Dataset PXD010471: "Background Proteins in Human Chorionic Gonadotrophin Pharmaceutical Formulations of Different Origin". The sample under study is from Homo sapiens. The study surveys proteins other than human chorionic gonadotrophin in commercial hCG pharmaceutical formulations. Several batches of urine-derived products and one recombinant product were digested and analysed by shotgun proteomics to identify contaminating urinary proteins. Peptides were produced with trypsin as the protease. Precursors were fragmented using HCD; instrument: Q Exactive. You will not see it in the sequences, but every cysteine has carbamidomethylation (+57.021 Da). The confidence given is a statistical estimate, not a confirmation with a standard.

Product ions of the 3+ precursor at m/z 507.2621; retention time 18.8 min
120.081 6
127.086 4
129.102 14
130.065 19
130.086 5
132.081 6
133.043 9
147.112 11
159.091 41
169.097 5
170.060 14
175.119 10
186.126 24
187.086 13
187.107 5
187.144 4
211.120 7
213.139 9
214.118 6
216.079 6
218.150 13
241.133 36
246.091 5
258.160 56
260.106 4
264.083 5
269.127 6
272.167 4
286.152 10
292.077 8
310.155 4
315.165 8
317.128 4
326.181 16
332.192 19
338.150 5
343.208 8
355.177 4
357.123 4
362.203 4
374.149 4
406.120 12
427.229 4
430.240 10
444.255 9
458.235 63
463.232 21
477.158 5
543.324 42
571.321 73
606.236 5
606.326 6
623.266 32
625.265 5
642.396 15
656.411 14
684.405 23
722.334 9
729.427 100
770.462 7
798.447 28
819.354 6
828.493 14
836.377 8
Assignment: ARTELLNVCMNAK - very high
Calculated mass: 1518.7647 Da
Intensity explained: 47%
Cleavages seen: 9 of 12
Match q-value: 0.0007
Protein: Folate receptor alpha (FOLR1, P15328)
Position in protein: 29-41
Precursor neutral mass: 1518.764 Da
Residues whose order the peaks leave open: A1-E4
Identified fragments: 129.102 y1-H2O; 130.086 y1-NH3; 133.043 immonium C(cam); 147.112 y1; 211.120 b2-NH3; 218.150 y2; 315.165 y3-NH3; 317.128 internal MNA; 332.192 y3; 374.149 internal NVC; 406.120 internal CMN; 430.240 a4; 458.235 b4; 463.232 y4; 477.158 internal CMNA; 543.324 a5; 571.321 b5; 606.236 y5-NH3; 623.266 y5; 656.411 a6; 684.405 b6; 722.334 y6; 798.447 b7; 819.354 y7-NH3; 836.377 y7